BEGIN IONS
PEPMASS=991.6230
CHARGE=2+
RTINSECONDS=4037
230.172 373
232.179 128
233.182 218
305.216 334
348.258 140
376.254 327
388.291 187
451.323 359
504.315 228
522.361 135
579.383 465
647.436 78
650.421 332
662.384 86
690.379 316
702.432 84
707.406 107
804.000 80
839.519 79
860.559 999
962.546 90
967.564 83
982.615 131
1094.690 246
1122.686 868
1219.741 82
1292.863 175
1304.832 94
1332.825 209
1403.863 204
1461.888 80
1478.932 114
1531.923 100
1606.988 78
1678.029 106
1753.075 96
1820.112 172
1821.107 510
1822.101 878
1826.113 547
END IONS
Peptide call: (tmtpro)-AQGEK(tmtpro)PLAGAK(tmtpro) - confident
Modifications: a TMTpro tag on the N-terminus, a TMTpro tag on K5 and a TMTpro tag on K11; Calculated monoisotopic mass: 1981.2142 Da; Mass error: +8.7 ppm; Intensity explained: 62%; Bond coverage: 9 of 10; Observed mass: 1981.231 Da
Peak labels: 451.323 (y1+), 522.361 (y2+), 579.383 (y3+), 650.421 (y4+), 860.559 (y6+), 1292.863 (y7+), 1478.932 (y9+), 1606.988 (y10+), 804.000 (y10++), 376.254 (b1+), 504.315 (b2+), 690.379 (b4+), 1122.686 (b5+), 1219.741 (b6+), 1332.825 (b7+), 1403.863 (b8+), 702.432 (b8++), 1531.923 (b10+), 348.258 (a1+), 662.384 (a4+), 1094.690 (a5+), 1304.832 (a7+), 982.615 (precursor-H2O++), 305.216 (cleaved tag)

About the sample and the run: In terms of species, the sample is from Mus musculus. The sample: run type: fraction series; material: hippocampus; fraction: 9. Proteins were digested with trypsin. Spectra were recorded on Orbitrap Exploris 480 using HCD fragmentation.